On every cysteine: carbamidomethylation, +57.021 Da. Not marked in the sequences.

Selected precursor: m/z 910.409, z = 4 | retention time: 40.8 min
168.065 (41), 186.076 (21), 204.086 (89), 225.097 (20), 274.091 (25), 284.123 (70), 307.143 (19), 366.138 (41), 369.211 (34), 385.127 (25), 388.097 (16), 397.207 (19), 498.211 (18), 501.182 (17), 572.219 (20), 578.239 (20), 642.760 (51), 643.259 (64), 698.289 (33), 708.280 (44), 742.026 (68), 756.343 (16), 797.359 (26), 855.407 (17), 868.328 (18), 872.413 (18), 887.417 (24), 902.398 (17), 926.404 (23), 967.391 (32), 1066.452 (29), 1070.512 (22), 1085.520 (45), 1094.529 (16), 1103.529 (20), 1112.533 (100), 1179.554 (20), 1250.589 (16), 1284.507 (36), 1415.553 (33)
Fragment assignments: 307.14 (y2 +CK), 1112.53 (y19 2+), 742.03 (y19 3+), 225.10 (b2 +SH), 385.13 (b3 +C), 498.21 (b4 +I), 698.29 (b6 +AE), 797.36 (b7 +V), 926.40 (b8 +E), 578.24 (b10 2+ +ND), 1284.51 (b11 +E), 642.76 (b11 2+), 1415.55 (b12 +M), 708.28 (b12 2+), 1103.53 (y19-H2O 2+), 284.12 (PAD internal), 369.21 (PSLA internal), 397.21 (PADL internal), 643.26 (b11 2+ 13C)
Call: SHCIAEVENDEMPADLPSLAADFVESK(+162.05)DVCK (0.30); another sequence or form (0.70)
Neutral mass: 3637.607 Da

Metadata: Protease used: trypsin. The experiment used HCD for fragmentation.